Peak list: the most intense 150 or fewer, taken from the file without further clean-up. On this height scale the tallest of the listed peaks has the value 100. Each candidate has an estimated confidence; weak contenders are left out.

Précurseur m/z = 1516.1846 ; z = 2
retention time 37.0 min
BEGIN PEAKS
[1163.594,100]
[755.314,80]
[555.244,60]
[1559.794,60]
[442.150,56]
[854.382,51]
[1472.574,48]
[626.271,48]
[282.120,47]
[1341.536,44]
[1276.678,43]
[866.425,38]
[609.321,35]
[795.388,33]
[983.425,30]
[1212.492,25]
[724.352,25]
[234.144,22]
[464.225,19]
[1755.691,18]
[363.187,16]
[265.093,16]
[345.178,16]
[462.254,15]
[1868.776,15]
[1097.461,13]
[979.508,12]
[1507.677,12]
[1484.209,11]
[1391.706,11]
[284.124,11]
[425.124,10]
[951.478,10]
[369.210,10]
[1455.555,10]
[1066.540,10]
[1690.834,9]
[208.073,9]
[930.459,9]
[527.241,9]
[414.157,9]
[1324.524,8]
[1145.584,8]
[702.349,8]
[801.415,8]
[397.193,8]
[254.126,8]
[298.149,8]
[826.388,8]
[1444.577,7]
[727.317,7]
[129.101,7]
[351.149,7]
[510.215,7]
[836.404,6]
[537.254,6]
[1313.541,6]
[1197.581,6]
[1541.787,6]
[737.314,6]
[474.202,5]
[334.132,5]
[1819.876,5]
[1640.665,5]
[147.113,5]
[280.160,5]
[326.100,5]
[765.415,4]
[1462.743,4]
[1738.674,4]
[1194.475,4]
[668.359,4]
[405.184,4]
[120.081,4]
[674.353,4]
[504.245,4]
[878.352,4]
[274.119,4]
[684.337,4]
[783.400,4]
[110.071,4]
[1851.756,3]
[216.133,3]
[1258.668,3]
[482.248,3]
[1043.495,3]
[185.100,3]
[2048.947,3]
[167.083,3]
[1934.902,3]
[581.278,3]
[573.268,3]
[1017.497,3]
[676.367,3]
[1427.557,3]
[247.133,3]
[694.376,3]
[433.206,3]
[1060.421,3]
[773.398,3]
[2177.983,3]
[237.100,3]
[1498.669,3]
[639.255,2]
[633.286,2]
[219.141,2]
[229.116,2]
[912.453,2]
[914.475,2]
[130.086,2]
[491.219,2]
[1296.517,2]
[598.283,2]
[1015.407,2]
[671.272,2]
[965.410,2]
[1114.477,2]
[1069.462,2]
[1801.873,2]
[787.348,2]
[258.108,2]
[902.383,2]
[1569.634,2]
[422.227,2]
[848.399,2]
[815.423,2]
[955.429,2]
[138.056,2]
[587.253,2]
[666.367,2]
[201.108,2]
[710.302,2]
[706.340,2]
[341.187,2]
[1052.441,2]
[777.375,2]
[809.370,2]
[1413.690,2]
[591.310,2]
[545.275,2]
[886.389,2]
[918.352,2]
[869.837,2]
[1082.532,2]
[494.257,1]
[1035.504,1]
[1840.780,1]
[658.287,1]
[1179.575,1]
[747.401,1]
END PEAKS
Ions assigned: 147.113 = y1, 234.144 = y2, 363.187 = y3, 462.254 = y4, 609.321 = y5, 724.352 = y6, 795.388 = y7, 866.425 = y8, 979.508 = y9, 1066.540 = y10, 1163.594 = y11, 1276.678 = y12, 1391.706 = y13, 1462.743 = y14, 1559.794 = y15, 1690.834 = y16, 1819.876 = y17, 1934.902 = y18, 2048.947 = y19, 2177.983 = y20, 282.120 = b2, 442.150 = b3, 626.271 = b5, 755.314 = b6, 854.382 = b7, 983.425 = b8, 1097.461 = b9, 1212.492 = b10, 1341.536 = b11, 1472.574 = b12, 1569.634 = b13, 1640.665 = b14, 1755.691 = b15, 878.352 = b15^2, 1868.776 = b16, 129.101 = y1-18, 130.086 = y1-17, 216.133 = y2-18, 345.178 = y3-18, 591.310 = y5-18, 706.340 = y6-18, 777.375 = y7-18, 1145.584 = y11-18, 1258.668 = y12-18, 1541.787 = y15-18, 1801.873 = y17-18, 965.410 = b8-18, 1194.475 = b10-18, 1455.555 = b12-17, 1738.674 = b15-17, 869.837 = b15-17^2, 1851.756 = b16-17, 254.126 = a2, 414.157 = a3, 727.317 = a6, 826.388 = a7, 955.429 = a8, 1313.541 = a11, 1444.577 = a12, 1840.780 = a16, 1507.677 = p-17^2, 229.116 = internal EV, 258.108 = internal AAD, 284.124 = internal PAD, 433.206 = internal ADFV, 474.202 = internal C(+57.02)IAE, 494.257 = internal PADLP, 110.071 = imm(H), 120.081 = imm(F)
Candidate sequences:
#1 (+57.02)-SHC(+57.02)IAEVENDEMPADLPSLAADFVESK | 0.40
#2 SH(+57.02)C(+57.02)IAEVENDEMPADLPSLAADFVESK | 0.35
These differ only in where the modification sits.
Observed mass: 3030.355 Da

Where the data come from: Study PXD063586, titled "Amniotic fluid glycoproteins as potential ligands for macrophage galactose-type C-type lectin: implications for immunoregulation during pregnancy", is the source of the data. The sample derives from Homo sapiens. Sample details: material: amniotic fluid. The digestion used trypsin. Measured on Orbitrap Exploris 480.